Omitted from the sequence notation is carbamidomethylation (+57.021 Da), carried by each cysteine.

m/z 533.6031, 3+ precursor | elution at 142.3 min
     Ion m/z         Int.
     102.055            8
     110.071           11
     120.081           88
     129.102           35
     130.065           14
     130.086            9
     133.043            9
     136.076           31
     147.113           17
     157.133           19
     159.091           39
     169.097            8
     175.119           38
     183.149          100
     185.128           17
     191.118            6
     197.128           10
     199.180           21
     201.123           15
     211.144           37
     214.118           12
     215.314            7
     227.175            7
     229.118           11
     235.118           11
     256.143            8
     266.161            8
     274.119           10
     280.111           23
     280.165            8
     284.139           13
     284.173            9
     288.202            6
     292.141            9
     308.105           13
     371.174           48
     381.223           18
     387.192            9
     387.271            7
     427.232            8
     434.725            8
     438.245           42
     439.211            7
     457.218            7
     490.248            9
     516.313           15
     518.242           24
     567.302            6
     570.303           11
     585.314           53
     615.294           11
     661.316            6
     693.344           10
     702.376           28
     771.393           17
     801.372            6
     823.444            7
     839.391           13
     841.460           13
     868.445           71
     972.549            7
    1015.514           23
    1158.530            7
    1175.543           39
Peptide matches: {"GGVPICFPWFGPHK": "99%"}
Chemical formula: C78H107N19O16S
Theoretical neutral mass: 1597.7864 Da
Precursor mass error: +0.7 ppm
Share of listed intensity explained: 52%
Bonds covered: 10 of 13
Precursor neutral mass: 1597.787 Da
Peak labels:
m/z 120.081: Imm-F
m/z 868.445: y7
m/z 585.314: y5
m/z 371.174: int(PIC)
m/z 438.245: y4
m/z 1175.543: y9
m/z 159.091: Imm-W
m/z 129.102: y1-H2O
m/z 518.242: int(PICF)
m/z 1015.514: y8
m/z 381.223: y3
m/z 771.393: y6
m/z 147.113: y1
m/z 214.118: b3
m/z 110.071: Imm-H
m/z 615.294: int(PICFP)
m/z 693.344: y11^2+
m/z 284.173: y2
m/z 130.086: y1-NH3
m/z 292.141: int(GPH)
m/z 133.043: Imm-C(cam)
m/z 434.725: y7^2+
m/z 266.161: y2-H2O
m/z 439.211: int(FGPH)
m/z 801.372: int(PICFPW)
m/z 191.118: y3^2+

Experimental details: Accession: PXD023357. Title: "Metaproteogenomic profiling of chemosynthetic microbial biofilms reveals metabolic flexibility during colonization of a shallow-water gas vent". Experimental condition: organism: microbial mat metagenome (Epsilon- and Gammaproteobacteria); material: filamentous microbial biofilm; setting: shallow-water marine gas vent, about 3 m depth; extract: total protein, Laemmli buffer and urea, in-gel trypsin digest; method: label-free nanoLC-MS/MS, C18, Q Exactive HF, data-dependent acquisition. Proteolysis was carried out with trypsin.